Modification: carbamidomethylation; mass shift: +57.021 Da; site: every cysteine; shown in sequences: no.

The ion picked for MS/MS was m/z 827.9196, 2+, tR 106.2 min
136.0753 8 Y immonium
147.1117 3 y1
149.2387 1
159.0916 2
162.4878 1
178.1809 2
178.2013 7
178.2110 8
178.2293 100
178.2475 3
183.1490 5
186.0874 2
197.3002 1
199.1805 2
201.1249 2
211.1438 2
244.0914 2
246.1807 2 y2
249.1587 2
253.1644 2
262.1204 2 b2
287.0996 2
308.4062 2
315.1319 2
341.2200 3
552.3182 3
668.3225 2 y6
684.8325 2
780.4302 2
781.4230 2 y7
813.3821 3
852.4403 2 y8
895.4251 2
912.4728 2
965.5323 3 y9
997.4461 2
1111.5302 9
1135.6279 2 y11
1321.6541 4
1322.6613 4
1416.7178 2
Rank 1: FNEEAVLALYSGDVK (confidence 0.90)
Mods: none
Precursor error: -0.2 ppm
Explained intensity: 12%
Backbone bonds with an ion: 8 of 14
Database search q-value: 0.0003
Observed mass: 1653.825 Da
Residues whose order the peaks leave open: F1-N2, A5-V6, Y10-D13

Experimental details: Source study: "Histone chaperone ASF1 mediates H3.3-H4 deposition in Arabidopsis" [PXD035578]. Taxon: Arabidopsis thaliana. Conditions of this sample: strain: Col-0; method: IP-MS, 140 min gradient, Orbitrap. Proteolytic enzyme: trypsin. Fragmentation used: HCD.